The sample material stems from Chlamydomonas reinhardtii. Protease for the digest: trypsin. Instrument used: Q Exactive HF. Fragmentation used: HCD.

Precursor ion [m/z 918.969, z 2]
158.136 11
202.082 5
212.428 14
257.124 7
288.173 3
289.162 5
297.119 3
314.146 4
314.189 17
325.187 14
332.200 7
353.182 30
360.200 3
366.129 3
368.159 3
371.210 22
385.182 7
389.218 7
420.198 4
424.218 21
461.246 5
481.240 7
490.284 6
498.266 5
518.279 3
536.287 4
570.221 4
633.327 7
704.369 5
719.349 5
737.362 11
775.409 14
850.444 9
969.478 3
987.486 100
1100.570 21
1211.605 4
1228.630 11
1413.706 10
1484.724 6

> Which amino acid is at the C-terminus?
Arginine (R)

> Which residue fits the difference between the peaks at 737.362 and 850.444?
Taking the difference yields 113.082, in agreement with leucine or isoleucine (L/I), residue mass 113.084.

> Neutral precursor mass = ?
M = (m/z − 1.00728) × 2 = 1835.923 Da.

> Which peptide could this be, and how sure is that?
[-17.0265]-QAAVAGQQLPDAATATAGGR, probability 99%

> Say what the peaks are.
257.124  int QQ
289.162  y_3
314.146  int GQQ
325.187  a_4
353.182  b_4
360.200  y_4
385.182  int AGQQ
424.218  b_5
461.246  y_5
481.240  b_6
633.327  y_7
704.369  y_8
719.349  b_8-H2O
737.362  b_8
775.409  y_9
850.444  b_9
969.478  y_11-H2O
987.486  y_11
1100.570  y_12
1211.605  y_13-NH3
1228.630  y_13
1413.706  y_15
1484.724  y_16

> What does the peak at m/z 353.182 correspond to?
That peak, m/z 353.182, is b_4: the first 4 residues (QAAV), charge 1+.